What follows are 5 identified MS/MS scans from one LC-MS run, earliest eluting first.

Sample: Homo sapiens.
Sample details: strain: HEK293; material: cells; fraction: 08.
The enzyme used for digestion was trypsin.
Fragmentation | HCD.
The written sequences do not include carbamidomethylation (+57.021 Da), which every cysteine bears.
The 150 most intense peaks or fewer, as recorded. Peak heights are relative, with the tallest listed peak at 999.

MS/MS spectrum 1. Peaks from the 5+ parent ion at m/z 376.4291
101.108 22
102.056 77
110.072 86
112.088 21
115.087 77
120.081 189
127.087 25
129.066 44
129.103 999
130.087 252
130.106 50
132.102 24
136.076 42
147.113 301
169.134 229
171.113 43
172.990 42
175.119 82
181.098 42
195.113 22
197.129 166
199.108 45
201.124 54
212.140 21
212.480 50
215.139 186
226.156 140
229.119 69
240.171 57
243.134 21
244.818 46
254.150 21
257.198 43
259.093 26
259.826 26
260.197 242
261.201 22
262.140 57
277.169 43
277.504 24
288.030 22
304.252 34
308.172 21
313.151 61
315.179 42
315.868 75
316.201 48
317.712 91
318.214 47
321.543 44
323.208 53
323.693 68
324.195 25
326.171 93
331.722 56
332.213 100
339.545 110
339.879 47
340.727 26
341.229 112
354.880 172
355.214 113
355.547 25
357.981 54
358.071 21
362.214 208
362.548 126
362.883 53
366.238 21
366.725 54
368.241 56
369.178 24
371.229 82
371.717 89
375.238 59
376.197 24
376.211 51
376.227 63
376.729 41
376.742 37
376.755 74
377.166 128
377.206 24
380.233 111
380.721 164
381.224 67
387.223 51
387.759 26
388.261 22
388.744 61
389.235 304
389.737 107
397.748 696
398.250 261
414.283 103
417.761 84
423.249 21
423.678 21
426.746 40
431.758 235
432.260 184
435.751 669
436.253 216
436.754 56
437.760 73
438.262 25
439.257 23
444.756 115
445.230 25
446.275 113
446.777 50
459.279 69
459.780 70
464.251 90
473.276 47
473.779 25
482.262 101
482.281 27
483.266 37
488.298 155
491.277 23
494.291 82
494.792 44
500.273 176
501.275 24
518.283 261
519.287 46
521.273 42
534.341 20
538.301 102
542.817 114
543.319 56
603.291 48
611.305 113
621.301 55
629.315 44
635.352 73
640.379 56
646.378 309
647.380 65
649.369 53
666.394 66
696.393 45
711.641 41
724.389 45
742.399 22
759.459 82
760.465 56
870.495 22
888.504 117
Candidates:
  KKPKPTNPVEIKEELK 99%
Formula: C85H148N22O25 | Organism: Homo sapiens | Measured neutral mass: 1877.109 Da | Order taken from the database: P3-T6
Fragment assignments: 101.108 [a1] | 102.056 [E immonium] | 129.103 [b2++] | 130.087 [y1-NH3] | 147.113 [y1] | 169.134 [int PV-CO] | 171.113 [int PT-CO] | 181.098 [int PT-H2O] | 197.129 [int PV] | 199.108 [int PT] | 201.124 [int VE-CO] | 215.139 [int EI-CO] | 226.156 [int KP] | 229.119 [int VE] | 240.171 [b2-NH3] | 243.134 [int EI] | 257.198 [b2] | 259.093 [int EE] | 260.197 [y2] | 261.201 [y2 13C] | 313.151 [int PTN] | 315.179 [y5-NH3++] | 323.208 [int PKP] | 323.693 [y5++] | 324.195 [y5++ 13C] | 326.171 [int PVE] | 331.722 [b6-H2O++] | 332.213 [b6-NH3++] | 340.727 [b6++] | 362.214 [y9+++] | 362.548 [y9+++ 13C] | 362.883 [y9+++ 13C2] | 371.229 [y3-H2O] | 371.717 [y6-NH3++] | 380.233 [y6++] | 388.744 [b7-H2O++] | 397.748 [b7++] | 398.250 [b7++ 13C] | 435.751 [y7-H2O++] | 436.253 [y7-H2O++ 13C] | 436.754 [y7-H2O++ 13C2] | 437.760 [b8-NH3++] | 438.262 [b8-NH3++ 13C] | 439.257 [int PVEI] | 444.756 [y7++] | 446.275 [b8++] | 446.777 [b8++ 13C] | 494.291 [y8++] | 494.792 [y8++ 13C] | 500.273 [y4-H2O] | 501.275 [y4-H2O 13C] | 518.283 [y4] | 519.287 [y4 13C] | 538.301 [int PKPTN] | 542.817 [y9++] | 543.319 [y9++ 13C] | 635.352 [int PKPTNP] | 646.378 [y5] | 647.380 [y5 13C] | 696.393 [int PVEIKE] | 759.459 [y6] | 760.465 [y6 13C] | 870.495 [y7-H2O] | 888.504 [y7]

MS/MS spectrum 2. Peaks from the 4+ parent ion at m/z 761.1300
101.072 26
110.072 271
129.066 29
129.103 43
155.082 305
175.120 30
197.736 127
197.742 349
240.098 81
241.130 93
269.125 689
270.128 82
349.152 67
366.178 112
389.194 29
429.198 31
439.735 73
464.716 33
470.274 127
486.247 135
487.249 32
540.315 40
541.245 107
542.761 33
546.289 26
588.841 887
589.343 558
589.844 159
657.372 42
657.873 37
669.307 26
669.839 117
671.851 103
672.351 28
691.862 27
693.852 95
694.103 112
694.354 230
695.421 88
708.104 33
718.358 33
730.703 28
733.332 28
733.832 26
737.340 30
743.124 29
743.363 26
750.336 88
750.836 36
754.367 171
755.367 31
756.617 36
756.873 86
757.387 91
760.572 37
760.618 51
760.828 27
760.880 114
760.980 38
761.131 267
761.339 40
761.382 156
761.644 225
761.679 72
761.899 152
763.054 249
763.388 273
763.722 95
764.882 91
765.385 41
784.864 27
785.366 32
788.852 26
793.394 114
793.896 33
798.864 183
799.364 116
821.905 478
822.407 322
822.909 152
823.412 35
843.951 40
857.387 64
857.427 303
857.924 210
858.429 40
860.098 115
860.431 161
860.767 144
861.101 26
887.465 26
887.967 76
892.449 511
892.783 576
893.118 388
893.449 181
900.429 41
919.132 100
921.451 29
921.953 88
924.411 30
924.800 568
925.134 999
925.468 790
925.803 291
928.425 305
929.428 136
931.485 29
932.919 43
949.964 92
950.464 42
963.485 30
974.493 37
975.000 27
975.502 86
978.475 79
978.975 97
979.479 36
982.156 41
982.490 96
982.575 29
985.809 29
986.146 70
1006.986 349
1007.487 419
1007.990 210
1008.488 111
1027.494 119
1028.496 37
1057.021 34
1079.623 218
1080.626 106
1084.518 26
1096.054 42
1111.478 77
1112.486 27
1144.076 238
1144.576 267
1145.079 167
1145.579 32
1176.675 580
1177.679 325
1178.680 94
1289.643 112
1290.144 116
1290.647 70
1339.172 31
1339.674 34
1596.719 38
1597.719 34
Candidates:
  PGNPPPGHPGGQSSSGTSQHPPSLSPKPPTR at M+1 90%
Formula: C130H202N42O43 | Organism: Homo sapiens | Measured neutral mass: 3040.491 Da (M+1 peak) | Order taken from the database: P1-G2, P6-H8, G10-Q12, G16-Q19, S23-S25, P26-K27, P28-T30
Fragment assignments: 101.072 [Q immonium] | 110.072 [H immonium] | 155.082 [b2] | 175.120 [y1] | 241.130 [a3] | 269.125 [b3] | 270.128 [b3 13C] | 349.152 [b4-NH3] | 366.178 [b4] | 389.194 [int PPGH] | 470.274 [y4] | 486.247 [int PPPGH] | 487.249 [int PPPGH 13C] | 540.315 [y10++] | 588.841 [y11++] | 589.343 [y11++ 13C] | 589.844 [y11++ 13C2] | 657.372 [y12++] | 657.873 [y12++ 13C] | 693.852 [y28++++] | 694.103 [y28++++ 13C] | 694.354 [y28++++ 13C2] | 695.421 [y6] | 730.703 [y22+++] | 737.340 [b8-NH3] | 754.367 [b8] | 755.367 [b8 13C] | 756.617 [parent-NH3++++] | 756.873 [parent-NH3++++ 13C] | 760.880 [parent++++] | 761.131 [parent++++ 13C] | 761.382 [parent++++ 13C2] | 763.054 [y23+++] | 763.388 [y23+++ 13C] | 763.722 [y23+++ 13C2] | 843.951 [y16++] | 860.098 [y26+++] | 860.431 [y26+++ 13C] | 860.767 [y26+++ 13C2] | 861.101 [y26+++ 13C3] | 887.465 [y17++] | 887.967 [y17++ 13C] | 892.449 [y27+++] | 892.783 [y27+++ 13C] | 893.118 [y27+++ 13C2] | 893.449 [y27+++ 13C3] | 924.411 [b20-NH3++] | 924.800 [y28+++] | 925.134 [y28+++ 13C] | 925.468 [y28+++ 13C2] | 925.803 [y28+++ 13C3] | 932.919 [b20++] | 974.493 [y19++] | 975.000 [y19++ 13C] | 982.575 [y9] | 1079.623 [y10] | 1080.626 [y10 13C] | 1144.076 [y23++] | 1144.576 [y23++ 13C] | 1145.079 [y23++ 13C2] | 1145.579 [y23++ 13C3] | 1176.675 [y11] | 1177.679 [y11 13C] | 1178.680 [y11 13C2] | 1289.643 [y26++] | 1290.144 [y26++ 13C] | 1290.647 [y26++ 13C2]

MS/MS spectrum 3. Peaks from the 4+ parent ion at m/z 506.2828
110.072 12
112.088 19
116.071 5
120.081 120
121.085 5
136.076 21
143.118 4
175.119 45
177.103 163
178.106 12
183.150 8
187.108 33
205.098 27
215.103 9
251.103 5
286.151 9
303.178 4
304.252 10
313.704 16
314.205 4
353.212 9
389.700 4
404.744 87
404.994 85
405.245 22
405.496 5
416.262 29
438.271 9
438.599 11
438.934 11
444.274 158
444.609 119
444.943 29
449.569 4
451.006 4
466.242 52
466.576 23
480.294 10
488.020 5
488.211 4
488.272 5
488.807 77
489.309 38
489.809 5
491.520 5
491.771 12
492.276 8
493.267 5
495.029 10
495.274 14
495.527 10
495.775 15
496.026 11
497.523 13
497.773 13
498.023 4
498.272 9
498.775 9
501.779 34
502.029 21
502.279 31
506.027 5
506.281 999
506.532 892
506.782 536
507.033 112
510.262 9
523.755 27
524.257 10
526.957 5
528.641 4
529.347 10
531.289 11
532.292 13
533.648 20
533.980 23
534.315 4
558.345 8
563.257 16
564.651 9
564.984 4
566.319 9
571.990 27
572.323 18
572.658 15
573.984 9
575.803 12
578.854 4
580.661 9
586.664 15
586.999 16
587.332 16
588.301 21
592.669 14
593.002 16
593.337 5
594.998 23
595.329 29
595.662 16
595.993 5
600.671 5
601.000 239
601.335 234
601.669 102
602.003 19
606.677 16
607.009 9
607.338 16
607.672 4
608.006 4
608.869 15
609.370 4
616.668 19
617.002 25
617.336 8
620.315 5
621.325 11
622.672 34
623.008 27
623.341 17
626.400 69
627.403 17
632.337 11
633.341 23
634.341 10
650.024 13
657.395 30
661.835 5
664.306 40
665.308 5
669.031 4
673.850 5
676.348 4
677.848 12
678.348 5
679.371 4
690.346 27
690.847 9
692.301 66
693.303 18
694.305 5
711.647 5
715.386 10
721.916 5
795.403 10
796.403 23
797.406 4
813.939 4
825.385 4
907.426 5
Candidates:
  GFSDREPTRPPRPILQR 99%
Formula: C88H144N30O25 | Organism: Homo sapiens | Measured neutral mass: 2021.102 Da | Order taken from the database: G1-F2, S3-R5, P7-R9, P10-R12
Fragment assignments: 112.088 [R-NH3 immonium] | 120.081 [F immonium] | 121.085 [F immonium 13C] | 175.119 [y1] | 177.103 [a2] | 178.106 [a2 13C] | 205.098 [b2] | 286.151 [y2-NH3] | 303.178 [y2] | 313.704 [y5++] | 314.205 [y5++ 13C] | 416.262 [y3] | 444.274 [y11+++] | 444.609 [y11+++ 13C] | 444.943 [y11+++ 13C2] | 466.242 [b12+++] | 466.576 [b12+++ 13C] | 480.294 [y8-NH3++] | 488.211 [int SDRE] | 488.807 [y8++] | 489.309 [y8++ 13C] | 489.809 [y8++ 13C2] | 501.779 [parent-H2O++++] | 502.029 [parent-NH3++++] | 502.279 [parent-NH3++++ 13C] | 506.281 [parent++++] | 506.532 [parent++++ 13C] | 506.782 [parent++++ 13C2] | 507.033 [parent++++ 13C3] | 523.755 [b9++] | 524.257 [b9++ 13C] | 529.347 [y4] | 558.345 [y9-NH3++] | 563.257 [b5] | 573.984 [b15+++] | 606.677 [y15+++] | 607.009 [y15+++ 13C] | 607.338 [y15+++ 13C2] | 607.672 [y15+++ 13C3] | 608.869 [y10-NH3++] | 609.370 [y10-NH3++ 13C] | 616.668 [b16+++] | 617.002 [b16+++ 13C] | 617.336 [b16+++ 13C2] | 626.400 [y5] | 627.403 [y5 13C] | 657.395 [y11-NH3++] | 664.306 [a6] | 665.308 [a6 13C] | 690.346 [b12-NH3++] | 690.847 [b12-NH3++ 13C] | 692.301 [b6] | 693.303 [b6 13C] | 694.305 [b6 13C2] | 721.916 [y12-NH3++]

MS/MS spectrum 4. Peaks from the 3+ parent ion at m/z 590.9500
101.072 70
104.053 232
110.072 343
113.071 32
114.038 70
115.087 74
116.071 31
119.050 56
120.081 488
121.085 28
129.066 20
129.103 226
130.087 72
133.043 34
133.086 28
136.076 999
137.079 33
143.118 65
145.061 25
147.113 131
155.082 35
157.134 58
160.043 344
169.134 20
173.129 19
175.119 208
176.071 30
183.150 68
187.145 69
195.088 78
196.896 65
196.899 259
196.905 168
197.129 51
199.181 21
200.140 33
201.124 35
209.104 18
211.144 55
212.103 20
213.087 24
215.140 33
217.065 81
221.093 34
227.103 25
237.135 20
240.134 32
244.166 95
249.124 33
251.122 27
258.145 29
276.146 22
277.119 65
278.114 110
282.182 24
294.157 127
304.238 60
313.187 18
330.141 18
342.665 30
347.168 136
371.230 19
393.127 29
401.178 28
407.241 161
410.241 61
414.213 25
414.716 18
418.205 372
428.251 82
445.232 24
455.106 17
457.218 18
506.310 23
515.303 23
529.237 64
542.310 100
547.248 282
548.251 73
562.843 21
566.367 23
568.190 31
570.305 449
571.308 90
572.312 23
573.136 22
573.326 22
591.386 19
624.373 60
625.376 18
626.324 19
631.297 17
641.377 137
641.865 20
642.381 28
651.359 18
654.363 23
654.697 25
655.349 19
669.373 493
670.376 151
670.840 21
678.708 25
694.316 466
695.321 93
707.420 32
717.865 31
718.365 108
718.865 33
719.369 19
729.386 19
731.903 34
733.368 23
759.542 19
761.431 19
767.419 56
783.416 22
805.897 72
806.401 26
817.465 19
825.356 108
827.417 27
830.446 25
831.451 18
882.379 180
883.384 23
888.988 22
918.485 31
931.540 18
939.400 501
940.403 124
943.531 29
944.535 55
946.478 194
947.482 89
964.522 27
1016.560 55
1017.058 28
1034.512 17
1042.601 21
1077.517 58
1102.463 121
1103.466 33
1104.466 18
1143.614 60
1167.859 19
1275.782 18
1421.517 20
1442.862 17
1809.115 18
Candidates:
  HGVLYVYGGMFEAGDR 99%
Formula: C80H115N21O23S | Organism: Homo sapiens | Measured neutral mass: 1769.828 Da | Order taken from the database: H1-G2, G14-D15
Fragment assignments: 101.072 [int AG-CO] | 104.053 [M immonium] | 110.072 [H immonium] | 120.081 [F immonium] | 121.085 [F immonium 13C] | 129.066 [int AG] | 136.076 [Y immonium] | 137.079 [Y immonium 13C] | 175.119 [y1] | 195.088 [b2] | 221.093 [int YG] | 249.124 [int FE-CO] | 276.146 [b3-H2O] | 277.119 [int FE] | 278.114 [int YGG] | 294.157 [b3] | 330.141 [y3-NH3] | 347.168 [y3] | 401.178 [y4-NH3] | 407.241 [b4] | 418.205 [y4] | 445.232 [b8++] | 529.237 [y5-H2O] | 542.310 [a5] | 547.248 [y5] | 548.251 [y5 13C] | 570.305 [b5] | 571.308 [b5 13C] | 572.312 [b5 13C2] | 641.377 [a6] | 642.381 [a6 13C] | 651.359 [b6-H2O] | 669.373 [b6] | 670.376 [b6 13C] | 694.316 [y6] | 695.321 [y6 13C] | 825.356 [y7] | 882.379 [y8] | 883.384 [y8 13C] | 918.485 [a9] | 939.400 [y9] | 940.403 [y9 13C] | 946.478 [b9] | 947.482 [b9 13C] | 1077.517 [b10] | 1102.463 [y10] | 1103.466 [y10 13C] | 1104.466 [y10 13C2]

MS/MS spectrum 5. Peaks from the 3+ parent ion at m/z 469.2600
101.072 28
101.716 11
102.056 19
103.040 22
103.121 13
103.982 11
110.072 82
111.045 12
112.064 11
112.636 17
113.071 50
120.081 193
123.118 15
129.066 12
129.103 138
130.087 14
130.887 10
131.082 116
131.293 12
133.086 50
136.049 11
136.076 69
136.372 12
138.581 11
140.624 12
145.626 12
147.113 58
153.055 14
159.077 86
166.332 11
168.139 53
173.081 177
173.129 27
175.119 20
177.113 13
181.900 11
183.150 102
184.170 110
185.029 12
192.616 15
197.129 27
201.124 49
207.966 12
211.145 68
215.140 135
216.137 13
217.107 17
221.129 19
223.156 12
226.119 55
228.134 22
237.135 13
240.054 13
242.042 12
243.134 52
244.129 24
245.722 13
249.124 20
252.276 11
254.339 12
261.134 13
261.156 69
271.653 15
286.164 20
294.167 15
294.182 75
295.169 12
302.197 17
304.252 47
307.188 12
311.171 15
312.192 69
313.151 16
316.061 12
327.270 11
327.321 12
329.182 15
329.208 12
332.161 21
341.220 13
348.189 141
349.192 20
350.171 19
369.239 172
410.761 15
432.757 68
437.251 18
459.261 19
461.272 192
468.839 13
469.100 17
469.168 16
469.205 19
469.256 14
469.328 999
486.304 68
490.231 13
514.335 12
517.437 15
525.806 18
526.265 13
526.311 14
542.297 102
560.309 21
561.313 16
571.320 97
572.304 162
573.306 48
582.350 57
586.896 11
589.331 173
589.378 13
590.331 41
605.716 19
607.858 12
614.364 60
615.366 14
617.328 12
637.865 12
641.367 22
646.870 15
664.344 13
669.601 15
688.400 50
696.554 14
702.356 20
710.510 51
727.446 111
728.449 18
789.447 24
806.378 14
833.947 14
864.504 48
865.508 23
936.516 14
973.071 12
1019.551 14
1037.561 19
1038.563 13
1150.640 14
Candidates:
  ASPLTFTVQLSNK 90%
Formula: C63H104N16O20 | Organism: Homo sapiens | Measured neutral mass: 1404.758 Da | Order taken from the database: A1-S2
Fragment assignments: 101.072 [Q immonium] | 120.081 [F immonium] | 129.103 [y1-H2O] | 130.087 [y1-NH3] | 131.082 [y2++] | 147.113 [y1] | 159.077 [b2] | 228.134 [a3] | 244.129 [y2-NH3] | 261.156 [y2] | 286.164 [y5-H2O++] | 294.182 [int PLT-H2O] | 311.171 [int TVQ-H2O] | 312.192 [int PLT] | 329.182 [int TVQ] | 332.161 [int TFT-H2O] | 341.220 [int VQL] | 348.189 [y3] | 349.192 [y3 13C] | 350.171 [int TFT] | 459.261 [int PLTF] | 461.272 [y4] | 560.309 [int PLTFT] | 561.313 [int PLTFT 13C] | 571.320 [y5-H2O] | 572.304 [y5-NH3] | 573.306 [y5-NH3 13C] | 589.331 [y5] | 590.331 [y5 13C] | 617.328 [b6] | 688.400 [y6] | 789.447 [y7] | 936.516 [y8] | 1019.551 [y9-H2O] | 1037.561 [y9] | 1038.563 [y9 13C] | 1150.640 [y10]